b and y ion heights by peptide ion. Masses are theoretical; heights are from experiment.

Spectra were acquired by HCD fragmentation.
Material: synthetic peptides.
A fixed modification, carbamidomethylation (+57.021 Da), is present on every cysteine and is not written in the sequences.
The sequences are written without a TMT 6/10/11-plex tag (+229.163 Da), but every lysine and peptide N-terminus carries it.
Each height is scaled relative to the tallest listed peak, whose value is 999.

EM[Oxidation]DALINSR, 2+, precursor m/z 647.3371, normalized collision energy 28
[673.3992, 999] y6
[621.2751, 599] b3
[175.1190, 240] y1
[359.2128, 240] b1
[805.3963, 150] b5
[918.4804, 110] b6
[262.1510, 90] y2
[692.3123, 90] b4
[376.1939, 70] y3
[788.4261, 60] y7
[935.4615, 50] y8
[489.2780, 40] y4
[506.2482, 30] b2
[1032.5233, 30] b7

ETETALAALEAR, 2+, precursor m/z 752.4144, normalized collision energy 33
[246.1561, 999] y2
[359.2128, 450] b1
[761.3879, 410] b5
[1016.5461, 400] b8
[175.1190, 390] y1
[1145.6161, 360] y11
[945.5090, 330] b7
[874.4719, 300] b6
[915.5258, 250] y9
[1258.6729, 250] b10
[589.3031, 220] b3
[690.3508, 160] b4
[1129.6302, 160] b9
[460.2605, 130] b2
[814.4781, 120] y8
[1044.5684, 120] y10
[630.3569, 110] y6
[1329.7100, 90] b11
[559.3198, 70] y5
[375.1987, 40] y3
[488.2827, 30] y4

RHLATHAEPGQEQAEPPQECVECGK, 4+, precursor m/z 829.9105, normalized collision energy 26
[942.9793, 999] b15^2
[716.8417, 799] y10^2
[722.3704, 290] y4
[593.3278, 230] y3
[433.2972, 180] y2
[628.9886, 130] b15^3
[908.7714, 120] b22^3
[573.3225, 90] b8^2
[779.3909, 90] b19^3
[832.7344, 90] b20^3
[878.4580, 90] b14^2
[1168.5826, 80] b19^2
[562.2954, 70] b13^3
[585.9744, 70] b14^3
[297.1676, 60] y3^2
[962.1150, 60] b23^3
[361.6889, 50] y4^2
[821.4388, 50] y5
[842.9395, 50] b13^2
[865.7573, 50] b21^3
[981.4695, 50] y6
[661.3395, 40] b16^3
[1104.0614, 40] b18^2
[1362.6536, 40] b22^2
[376.2757, 30] y1
[491.2384, 30] y6^2
[736.3767, 30] b18^3
[778.9102, 30] b12^2
[932.1039, 30] y23^3
[991.5057, 30] b16^2
[1110.5121, 30] y7
[1298.1322, 30] b21^2
[1432.6761, 30] y10